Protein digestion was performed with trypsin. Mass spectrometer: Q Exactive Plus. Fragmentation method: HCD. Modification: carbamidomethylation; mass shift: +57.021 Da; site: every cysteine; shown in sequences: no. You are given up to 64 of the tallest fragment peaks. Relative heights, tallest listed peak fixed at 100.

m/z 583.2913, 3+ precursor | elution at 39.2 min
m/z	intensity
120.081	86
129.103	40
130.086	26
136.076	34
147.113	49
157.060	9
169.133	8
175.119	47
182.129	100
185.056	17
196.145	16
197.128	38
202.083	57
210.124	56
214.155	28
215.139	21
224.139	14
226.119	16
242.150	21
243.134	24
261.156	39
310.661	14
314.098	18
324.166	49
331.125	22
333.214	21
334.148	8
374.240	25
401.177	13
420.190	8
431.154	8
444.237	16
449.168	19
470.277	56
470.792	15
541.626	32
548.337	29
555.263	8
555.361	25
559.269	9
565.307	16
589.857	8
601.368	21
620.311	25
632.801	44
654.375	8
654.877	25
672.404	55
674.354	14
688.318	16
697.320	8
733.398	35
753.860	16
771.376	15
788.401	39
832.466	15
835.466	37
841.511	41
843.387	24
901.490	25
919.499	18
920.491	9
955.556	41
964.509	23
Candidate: QLLEFDDVNNEQRK
Posterior probability: 99%
Other possibilities: none close
PTMs: none; Theoretical neutral mass: 1746.8537 Da; Backbone bonds with an ion: 8 of 13; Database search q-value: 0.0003; Precursor neutral mass: 1746.852 Da
Identified fragments: {"F immonium": 120.081, "y1-H2O": 129.103, "y1-NH3": 130.086, "y1": 147.113, "a2": 214.155, "b2-H2O": 224.139, "b2": 242.150, "y7++": 444.237, "y9++": 559.269, "y10++": 632.801, "y5": 674.354, "y11-H2O++": 688.318, "y11++": 697.320, "y12++": 753.860, "y6-NH3": 771.376, "y6": 788.401, "b7-H2O": 843.387}